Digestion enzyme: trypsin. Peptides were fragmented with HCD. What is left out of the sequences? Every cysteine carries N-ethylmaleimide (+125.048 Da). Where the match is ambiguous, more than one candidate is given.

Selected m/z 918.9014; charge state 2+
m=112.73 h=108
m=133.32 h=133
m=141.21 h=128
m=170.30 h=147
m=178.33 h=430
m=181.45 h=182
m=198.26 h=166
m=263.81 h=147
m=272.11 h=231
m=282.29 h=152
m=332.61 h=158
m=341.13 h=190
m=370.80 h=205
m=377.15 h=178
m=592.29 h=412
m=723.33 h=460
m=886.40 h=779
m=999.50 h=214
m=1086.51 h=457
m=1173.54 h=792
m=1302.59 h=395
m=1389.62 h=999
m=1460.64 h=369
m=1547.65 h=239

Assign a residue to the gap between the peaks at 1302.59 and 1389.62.
The spacing of 87.03 matches serine (S), whose residue mass is 87.03.

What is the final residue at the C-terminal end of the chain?
Residue: lysine (K).

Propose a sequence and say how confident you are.
  MSASASESSIYMTDTQK 99%

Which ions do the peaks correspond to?
b3-H2O 272.11
b4 377.15
y5 592.29
y6 723.33
y7 886.40
y9 1086.51
y10 1173.54
y11 1302.59
y12 1389.62
y13 1460.64

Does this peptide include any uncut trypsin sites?
None present.